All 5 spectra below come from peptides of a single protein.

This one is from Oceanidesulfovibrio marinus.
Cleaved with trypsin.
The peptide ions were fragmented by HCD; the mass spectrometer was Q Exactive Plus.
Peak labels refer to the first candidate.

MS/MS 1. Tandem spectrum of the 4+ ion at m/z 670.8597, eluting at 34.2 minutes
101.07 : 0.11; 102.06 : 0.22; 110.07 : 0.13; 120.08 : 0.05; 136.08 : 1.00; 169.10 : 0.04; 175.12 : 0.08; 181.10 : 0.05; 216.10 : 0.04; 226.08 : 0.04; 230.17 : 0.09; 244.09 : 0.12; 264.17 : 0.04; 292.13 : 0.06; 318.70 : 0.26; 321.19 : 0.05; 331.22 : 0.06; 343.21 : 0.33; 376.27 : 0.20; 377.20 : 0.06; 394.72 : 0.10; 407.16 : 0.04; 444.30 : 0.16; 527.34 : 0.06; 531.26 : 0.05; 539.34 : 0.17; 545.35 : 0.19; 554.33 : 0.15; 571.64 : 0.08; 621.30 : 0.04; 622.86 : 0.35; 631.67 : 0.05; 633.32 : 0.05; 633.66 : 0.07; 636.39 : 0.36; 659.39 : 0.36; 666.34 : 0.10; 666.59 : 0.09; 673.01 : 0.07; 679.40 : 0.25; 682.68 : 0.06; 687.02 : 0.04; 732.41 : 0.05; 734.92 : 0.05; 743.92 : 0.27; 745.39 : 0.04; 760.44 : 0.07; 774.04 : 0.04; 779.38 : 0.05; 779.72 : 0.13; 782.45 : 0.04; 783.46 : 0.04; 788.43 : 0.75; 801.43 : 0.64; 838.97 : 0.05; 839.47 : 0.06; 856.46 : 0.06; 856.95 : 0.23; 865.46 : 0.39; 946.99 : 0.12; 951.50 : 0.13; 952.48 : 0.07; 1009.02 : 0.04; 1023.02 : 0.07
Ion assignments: immonium Y at 136.08, b5 at 788.43, y11++ at 801.43, y12++ at 865.46, b4 at 659.39, y3 at 636.39, y8++ at 622.86, y10++ at 743.92, y3++ at 318.70, y9++ at 679.40, y12-NH3++ at 856.95, immonium E at 102.06, y1 at 376.27, b3 at 545.35, y2 at 539.34, b2 at 444.30, y7++ at 554.33, immonium H at 110.07, b6 at 951.50, int NE at 244.09, y13++ at 946.99, immonium Q at 101.07, tag ion at 230.17, b15++ at 1023.02, a5 at 760.44, b14+++ isotope at 633.66, b3-H2O at 527.34, int YQ at 292.13, y12-H2O++ at 856.46, b1 at 331.22, immonium F at 120.08, y10-H2O++ at 734.92, b14+++ at 633.32, y13+++ at 631.67, int NE-H2O at 226.08, y4 at 783.46, int PA at 169.10, int NEY at 407.16, int TN at 216.10
What it could be: {"[TMT6plex]-TLTNEYQDELHRPAFPYK[TMT6plex]": "99%"}

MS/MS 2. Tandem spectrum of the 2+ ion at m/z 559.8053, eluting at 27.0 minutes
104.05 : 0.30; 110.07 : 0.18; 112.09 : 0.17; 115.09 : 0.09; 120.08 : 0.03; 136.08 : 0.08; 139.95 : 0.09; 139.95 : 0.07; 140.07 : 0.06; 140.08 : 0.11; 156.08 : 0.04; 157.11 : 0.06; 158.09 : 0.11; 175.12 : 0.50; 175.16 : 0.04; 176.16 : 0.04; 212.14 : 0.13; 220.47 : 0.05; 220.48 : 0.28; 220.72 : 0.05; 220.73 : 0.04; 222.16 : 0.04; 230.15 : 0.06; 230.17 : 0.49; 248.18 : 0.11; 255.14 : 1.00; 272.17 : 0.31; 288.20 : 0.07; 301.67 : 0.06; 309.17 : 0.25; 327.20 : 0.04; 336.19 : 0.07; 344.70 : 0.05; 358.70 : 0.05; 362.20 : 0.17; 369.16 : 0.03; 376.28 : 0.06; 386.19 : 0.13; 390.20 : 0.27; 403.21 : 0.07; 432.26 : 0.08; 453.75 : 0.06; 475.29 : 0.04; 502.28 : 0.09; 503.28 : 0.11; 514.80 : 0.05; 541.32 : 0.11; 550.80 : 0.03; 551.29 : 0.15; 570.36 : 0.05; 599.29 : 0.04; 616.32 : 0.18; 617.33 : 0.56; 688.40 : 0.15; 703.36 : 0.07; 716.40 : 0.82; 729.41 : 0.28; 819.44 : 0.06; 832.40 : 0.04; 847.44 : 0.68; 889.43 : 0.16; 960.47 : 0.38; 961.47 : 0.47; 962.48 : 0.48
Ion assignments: y2-NH3 at 255.14, b4 at 716.40, b5 at 847.44, b3 at 617.33, y1 at 175.12, tag ion at 230.17, y2 at 272.17, immonium M at 104.05, y6 at 729.41, b1 at 390.20, y5 at 616.32, a1 at 362.20, immonium R-NH3 at 112.09, prec-NH3++ at 551.29, a4 at 688.40, y3-NH3 at 386.19, y1-NH3 at 158.09, b2 at 503.28, y4 at 502.28, y3 at 403.21, y1-H2O at 157.11, a5 at 819.44, a2 at 475.29, y5-NH3 at 599.29, int INV at 327.20, prec-H2O++ at 550.80
What it could be: {"[TMT6plex]-C[Carbamidomethyl]INVMPR": "99%"}

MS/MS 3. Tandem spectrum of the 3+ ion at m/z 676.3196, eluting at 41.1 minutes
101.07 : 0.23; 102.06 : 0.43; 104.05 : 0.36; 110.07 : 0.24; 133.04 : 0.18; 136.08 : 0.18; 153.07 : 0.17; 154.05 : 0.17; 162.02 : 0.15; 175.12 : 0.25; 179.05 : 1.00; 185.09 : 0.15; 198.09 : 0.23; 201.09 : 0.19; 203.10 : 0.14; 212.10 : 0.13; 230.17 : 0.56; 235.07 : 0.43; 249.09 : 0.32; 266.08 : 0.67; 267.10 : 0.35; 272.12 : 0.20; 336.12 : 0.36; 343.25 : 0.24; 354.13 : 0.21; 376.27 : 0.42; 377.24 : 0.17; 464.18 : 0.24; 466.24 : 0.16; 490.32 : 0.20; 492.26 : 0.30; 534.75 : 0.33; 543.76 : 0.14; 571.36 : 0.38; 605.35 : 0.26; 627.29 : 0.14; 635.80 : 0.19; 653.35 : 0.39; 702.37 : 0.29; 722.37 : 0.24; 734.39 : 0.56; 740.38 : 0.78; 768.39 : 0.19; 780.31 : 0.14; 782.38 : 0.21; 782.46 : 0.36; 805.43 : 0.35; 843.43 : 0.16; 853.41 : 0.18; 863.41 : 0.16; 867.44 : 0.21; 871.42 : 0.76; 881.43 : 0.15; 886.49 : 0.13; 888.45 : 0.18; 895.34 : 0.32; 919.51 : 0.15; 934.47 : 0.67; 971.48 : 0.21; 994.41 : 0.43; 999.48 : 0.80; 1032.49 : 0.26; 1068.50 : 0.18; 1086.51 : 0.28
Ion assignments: y1 at 179.05, y2 at 266.08, b6 at 934.47, tag ion at 230.17, b4 at 734.39, immonium E at 102.06, y8 at 994.41, b5 at 805.43, y7 at 895.34, b2 at 492.26, b10++ at 702.37, b3 at 605.35, y4 at 464.18, b11++ at 782.38, immonium C(cam) at 133.04, b1 at 377.24, b13++ at 881.43, y6 at 780.31
What it could be: {"[TMT6plex]-FDIEAEVVDRC[Carbamidomethyl]PTSC[Carbamidomethyl]": "99%"}

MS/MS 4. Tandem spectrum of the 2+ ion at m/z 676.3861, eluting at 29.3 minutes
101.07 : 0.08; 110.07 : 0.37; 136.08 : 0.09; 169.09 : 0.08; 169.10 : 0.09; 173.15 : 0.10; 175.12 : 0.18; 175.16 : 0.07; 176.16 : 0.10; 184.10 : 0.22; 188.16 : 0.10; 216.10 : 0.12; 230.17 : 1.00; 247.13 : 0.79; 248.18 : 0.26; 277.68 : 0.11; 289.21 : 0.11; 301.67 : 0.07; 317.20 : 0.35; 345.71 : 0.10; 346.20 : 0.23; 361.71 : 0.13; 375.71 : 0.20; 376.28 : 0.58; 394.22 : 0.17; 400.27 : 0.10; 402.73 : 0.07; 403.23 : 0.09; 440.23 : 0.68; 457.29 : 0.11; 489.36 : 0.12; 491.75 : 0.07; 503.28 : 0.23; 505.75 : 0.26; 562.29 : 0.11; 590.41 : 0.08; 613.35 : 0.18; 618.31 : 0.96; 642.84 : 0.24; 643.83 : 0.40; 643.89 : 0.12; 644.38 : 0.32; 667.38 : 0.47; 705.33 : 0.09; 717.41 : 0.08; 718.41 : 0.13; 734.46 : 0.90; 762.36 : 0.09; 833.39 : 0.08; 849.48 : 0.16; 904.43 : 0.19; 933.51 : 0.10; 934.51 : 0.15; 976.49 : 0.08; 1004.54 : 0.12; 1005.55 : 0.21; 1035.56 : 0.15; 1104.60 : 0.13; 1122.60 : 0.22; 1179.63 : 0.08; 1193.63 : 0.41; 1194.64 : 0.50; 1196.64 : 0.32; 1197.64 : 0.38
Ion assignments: tag ion at 230.17, b3 at 618.31, y5 at 734.46, y1 at 376.28, prec-H2O++ at 667.38, b1 at 317.20, b2 at 503.28, y6 at 849.48, y7 at 1035.56, y2 at 489.36, a1 at 289.21, b5 at 762.36, b7 at 976.49, y3 at 590.41
What it could be: {"[TMT6plex]-SWDGSTLK[TMT6plex]": "98%"}

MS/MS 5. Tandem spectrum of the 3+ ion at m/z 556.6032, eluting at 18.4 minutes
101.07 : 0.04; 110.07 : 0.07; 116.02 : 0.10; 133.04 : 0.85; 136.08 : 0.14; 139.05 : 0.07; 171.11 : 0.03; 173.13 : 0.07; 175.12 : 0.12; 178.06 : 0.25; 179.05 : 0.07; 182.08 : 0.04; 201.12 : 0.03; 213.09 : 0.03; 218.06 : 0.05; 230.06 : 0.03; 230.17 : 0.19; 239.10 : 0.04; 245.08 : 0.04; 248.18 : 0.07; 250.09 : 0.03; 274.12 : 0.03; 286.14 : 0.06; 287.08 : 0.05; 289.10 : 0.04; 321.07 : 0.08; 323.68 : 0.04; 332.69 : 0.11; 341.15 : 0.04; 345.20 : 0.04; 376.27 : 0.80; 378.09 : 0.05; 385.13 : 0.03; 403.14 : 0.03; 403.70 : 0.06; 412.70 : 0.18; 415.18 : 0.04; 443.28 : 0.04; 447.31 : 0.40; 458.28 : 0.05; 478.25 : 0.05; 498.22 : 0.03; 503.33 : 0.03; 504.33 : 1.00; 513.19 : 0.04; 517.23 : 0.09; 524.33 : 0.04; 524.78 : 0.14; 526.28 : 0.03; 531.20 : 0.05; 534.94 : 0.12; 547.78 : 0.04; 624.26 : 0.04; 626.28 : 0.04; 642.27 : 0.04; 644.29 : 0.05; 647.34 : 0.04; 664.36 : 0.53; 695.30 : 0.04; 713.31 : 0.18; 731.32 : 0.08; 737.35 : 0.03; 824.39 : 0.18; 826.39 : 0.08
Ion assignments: y3 at 504.33, immonium C(cam) at 133.04, y1 at 376.27, y4 at 664.36, y2 at 447.31, tag ion at 230.17, y5 at 824.39, b8-H2O at 713.31, y5++ at 412.70, y4++ at 332.69, int C[Carbamidomethyl]C[Carbamidomethyl] at 321.07, b9-H2O at 826.39, b8 at 731.32, int SI-CO at 173.13, b3 at 286.14, int C[Carbamidomethyl]G at 218.06, b7 at 644.29, int C[Carbamidomethyl]C[Carbamidomethyl]G at 378.09, int DE at 245.08, y4-NH3 at 647.34, b4 at 415.18, int C[Carbamidomethyl]GA at 289.10, b7-H2O at 626.28, int GDET at 403.14, b2 at 171.11, int IC[Carbamidomethyl] at 274.12, b5-H2O at 498.22, int SI at 201.12
What it could be: {"IGDETGASIC[Carbamidomethyl]C[Carbamidomethyl]GAK[TMT6plex]": "99%"}

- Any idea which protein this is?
  Dissimilatory-type sulfite reductase subunit alpha (dsrA, A0A6P1ZMT0).

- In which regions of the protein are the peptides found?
  TLTNEYQDELHRPAFPYK (196-213), FDIEAEVVDRCPTSC (274-288), SWDGSTLK (290-297), CINVMPR (309-315), IGDETGASICCGAK (319-332).

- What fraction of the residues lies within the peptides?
  62 of 437 residues covered (14%).